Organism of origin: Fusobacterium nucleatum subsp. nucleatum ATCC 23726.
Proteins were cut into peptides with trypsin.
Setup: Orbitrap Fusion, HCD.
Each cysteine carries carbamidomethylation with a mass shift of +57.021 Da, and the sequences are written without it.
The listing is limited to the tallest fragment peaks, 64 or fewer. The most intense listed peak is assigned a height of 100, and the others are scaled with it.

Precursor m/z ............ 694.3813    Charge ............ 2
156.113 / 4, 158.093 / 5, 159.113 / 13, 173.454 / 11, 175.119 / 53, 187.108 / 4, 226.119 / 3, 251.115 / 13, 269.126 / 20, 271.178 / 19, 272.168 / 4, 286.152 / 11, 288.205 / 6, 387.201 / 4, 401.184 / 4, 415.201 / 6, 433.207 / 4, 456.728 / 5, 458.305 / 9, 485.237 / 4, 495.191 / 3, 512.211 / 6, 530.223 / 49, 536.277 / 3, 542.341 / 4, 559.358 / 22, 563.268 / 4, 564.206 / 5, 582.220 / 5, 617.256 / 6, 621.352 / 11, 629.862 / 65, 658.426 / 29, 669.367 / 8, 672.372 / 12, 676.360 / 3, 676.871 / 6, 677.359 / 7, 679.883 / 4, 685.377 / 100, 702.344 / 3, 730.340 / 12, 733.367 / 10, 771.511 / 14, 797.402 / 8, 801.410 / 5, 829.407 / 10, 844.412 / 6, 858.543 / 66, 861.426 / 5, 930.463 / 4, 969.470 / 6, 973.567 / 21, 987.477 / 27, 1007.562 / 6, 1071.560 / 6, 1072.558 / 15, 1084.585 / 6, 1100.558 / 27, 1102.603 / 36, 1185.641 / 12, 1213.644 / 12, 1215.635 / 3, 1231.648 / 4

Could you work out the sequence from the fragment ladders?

The precursor has m/z 694.3813 and charge 2+, which gives a neutral mass of 1386.748 Da.

y ladder from the C-terminus, baseline water + proton = 19.018:
y1 175.119: +156.101 = R
y2 288.205: +113.086 = L/I
y4 458.305: +170.100 = a gap that fits A + V, or G + L/I (order open)
y5 559.358: +101.053 = T
y6 658.426: +99.068 = V
y7 771.511: +113.085 = L/I
y8 858.543: +87.032 = S
y9 973.567: +115.024 = D
y10 1102.603: +129.036 = E
From the end of the y ladder to the whole peptide (MH+): 285.15 = a gap that fits E + R, or V + W (order open)

b series (read from the N-terminus; start 1.007, a proton):
b2 286.152: +285.145 = a gap that fits E + R, or V + W (order open)
b4 530.223: +244.071 = a gap that fits D + E, or M(+15.99) + P (order open)
b5 617.256: +87.033 = S
b6 730.340: +113.084 = L/I
b7 829.407: +99.067 = V
b8 930.463: +101.056 = T
b9 987.477: +57.014 = G
b10 1100.558: +113.081 = L/I
b11 1213.644: +113.086 = L/I
Spacing between the final b ion and MH+ minus water: 156.10 = R

Combined: [285.145 Da]EDSLVTGLLR. These steps give only the mass of each gap. Any L could be I.

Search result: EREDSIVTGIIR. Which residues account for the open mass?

- ER: calculated 285.144, observed 285.145
The whole peptide comes to 1386.747 Da, against 1386.748 measured.

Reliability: confident
Interpreted peaks:
158.093 y1-NH3
175.119 y1
269.126 b2-NH3
271.178 y2-NH3
286.152 b2
288.205 y2
387.201 a3
456.728 b8-H2O++
458.305 y4
485.237 b9-H2O++
512.211 b4-H2O
530.223 b4
559.358 y5
617.256 b5
621.352 y11-NH3++
629.862 y11++
658.426 y6
685.377 p-H2O++
702.344 a6
730.340 b6
771.511 y7
801.410 a7
829.407 b7
858.543 y8
930.463 b8
969.470 b9-H2O
973.567 y9
987.477 b9
1100.558 b10
1102.603 y10
1213.644 b11